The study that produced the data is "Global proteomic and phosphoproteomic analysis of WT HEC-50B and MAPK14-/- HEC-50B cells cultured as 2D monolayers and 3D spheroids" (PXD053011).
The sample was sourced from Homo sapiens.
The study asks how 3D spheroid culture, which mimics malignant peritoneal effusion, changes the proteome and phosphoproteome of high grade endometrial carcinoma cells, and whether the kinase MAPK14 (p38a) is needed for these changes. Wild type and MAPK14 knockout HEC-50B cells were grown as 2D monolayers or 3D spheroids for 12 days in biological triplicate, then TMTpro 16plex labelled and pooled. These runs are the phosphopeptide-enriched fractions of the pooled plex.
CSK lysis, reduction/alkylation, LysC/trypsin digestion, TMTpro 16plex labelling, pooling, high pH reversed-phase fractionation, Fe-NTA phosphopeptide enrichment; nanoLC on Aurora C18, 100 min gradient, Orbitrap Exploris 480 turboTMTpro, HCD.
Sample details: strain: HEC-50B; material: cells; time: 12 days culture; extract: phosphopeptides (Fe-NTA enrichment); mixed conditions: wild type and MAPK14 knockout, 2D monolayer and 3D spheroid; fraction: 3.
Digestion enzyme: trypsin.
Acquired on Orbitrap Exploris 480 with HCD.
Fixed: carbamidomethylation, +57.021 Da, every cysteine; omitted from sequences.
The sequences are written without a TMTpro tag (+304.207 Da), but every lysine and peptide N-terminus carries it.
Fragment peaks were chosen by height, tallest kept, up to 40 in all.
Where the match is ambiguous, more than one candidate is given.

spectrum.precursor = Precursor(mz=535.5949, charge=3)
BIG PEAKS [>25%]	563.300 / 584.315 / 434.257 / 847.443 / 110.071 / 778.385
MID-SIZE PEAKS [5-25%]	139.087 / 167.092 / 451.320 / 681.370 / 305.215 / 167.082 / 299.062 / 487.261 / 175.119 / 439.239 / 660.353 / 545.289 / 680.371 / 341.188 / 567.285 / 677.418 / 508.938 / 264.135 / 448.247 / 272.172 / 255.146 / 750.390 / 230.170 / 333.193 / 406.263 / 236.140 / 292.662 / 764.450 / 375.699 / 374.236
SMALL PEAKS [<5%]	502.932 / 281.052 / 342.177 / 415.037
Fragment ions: 175.119 (y1+); 255.146 (y2-NH3+); 272.172 (y2+); 292.662 (y5++); 305.215 (whole tag); 341.188 (y6++); 342.177 (y3-NH3+); 375.699 (y7-H3PO4++); 406.263 (a1+); 434.257 (b1+); 487.261 (y4+); 502.932 (precursor-H3PO4+++); 545.289 (b2-H2O+); 563.300 (b2+); 567.285 (y5-NH3+); 584.315 (y5+); 660.353 (b3+); 681.370 (y6+); 750.390 (y7-H3PO4+); 847.443 (y8-H3PO4+)
ID: EEPPS(+79.97)PPQSPR (very strong, 99%)
Modified residues: phosphorylation on S5 | Formula: C60[13C]7H107N16[15N]2O25P | Calculated monoisotopic mass: 1603.7568 Da | Bond coverage: 8 of 10 | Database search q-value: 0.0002 | Protein's organism: Homo sapiens | Order not shown by the fragments: P4-S5, Q8-S9